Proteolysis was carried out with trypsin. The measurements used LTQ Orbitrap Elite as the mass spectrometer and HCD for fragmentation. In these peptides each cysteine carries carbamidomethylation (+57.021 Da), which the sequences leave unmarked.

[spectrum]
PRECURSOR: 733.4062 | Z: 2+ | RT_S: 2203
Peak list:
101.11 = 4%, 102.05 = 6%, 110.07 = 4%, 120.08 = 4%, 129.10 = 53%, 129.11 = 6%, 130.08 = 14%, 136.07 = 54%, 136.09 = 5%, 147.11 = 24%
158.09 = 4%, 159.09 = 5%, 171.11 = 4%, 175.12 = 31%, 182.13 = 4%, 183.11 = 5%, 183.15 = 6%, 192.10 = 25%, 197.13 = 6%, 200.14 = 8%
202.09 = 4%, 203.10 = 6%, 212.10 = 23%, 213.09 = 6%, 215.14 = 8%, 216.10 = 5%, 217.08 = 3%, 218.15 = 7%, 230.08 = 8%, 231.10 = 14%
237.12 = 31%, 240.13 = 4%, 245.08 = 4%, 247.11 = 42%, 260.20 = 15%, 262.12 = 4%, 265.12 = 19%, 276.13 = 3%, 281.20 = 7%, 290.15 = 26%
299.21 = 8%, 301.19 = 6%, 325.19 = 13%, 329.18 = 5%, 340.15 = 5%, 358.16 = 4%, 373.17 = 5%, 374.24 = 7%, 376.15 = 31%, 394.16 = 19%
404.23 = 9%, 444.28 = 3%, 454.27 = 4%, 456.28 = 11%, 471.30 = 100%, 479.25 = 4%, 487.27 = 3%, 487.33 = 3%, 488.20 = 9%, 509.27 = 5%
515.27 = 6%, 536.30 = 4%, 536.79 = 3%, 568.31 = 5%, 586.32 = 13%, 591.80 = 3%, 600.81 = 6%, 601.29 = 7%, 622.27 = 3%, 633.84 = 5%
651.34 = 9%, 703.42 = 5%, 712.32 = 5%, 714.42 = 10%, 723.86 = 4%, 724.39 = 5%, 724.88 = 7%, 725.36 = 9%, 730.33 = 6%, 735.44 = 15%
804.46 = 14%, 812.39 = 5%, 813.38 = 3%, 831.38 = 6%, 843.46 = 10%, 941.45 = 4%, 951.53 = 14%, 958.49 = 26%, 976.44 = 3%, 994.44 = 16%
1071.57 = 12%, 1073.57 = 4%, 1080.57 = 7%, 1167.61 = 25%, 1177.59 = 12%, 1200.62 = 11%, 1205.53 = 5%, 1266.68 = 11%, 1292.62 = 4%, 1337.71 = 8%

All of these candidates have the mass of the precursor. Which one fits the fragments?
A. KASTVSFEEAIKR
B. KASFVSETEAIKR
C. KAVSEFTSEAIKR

C - KAVSEFTSEAIKR.

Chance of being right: 0.99
Fragment ions: {"175.12": "y1", "1167.61": "y10", "951.53": "y8", "804.46": "y7", "1266.68": "y11", "299.21": "b3", "1337.71": "y12", "200.14": "b2", "281.20": "b3-H2O", "1080.57": "y9", "102.05": "immonium E", "703.42": "y6", "633.84": "y11²⁺", "183.11": "b2-NH3", "120.08": "immonium F", "101.11": "a1", "182.13": "b2-H2O", "158.09": "y1-NH3", "487.33": "y4"}
Probable co-eluting peptide: YTEIDEKDPNIK/2 at m/z 732.87, with y2 260.20, b2 265.12, y3 374.24, b3 394.16, y4 471.30, y5 586.32, b5 622.27, y6 714.42, y7 843.46, y8 958.49, b8 994.44, y9 1071.57, y10 1200.62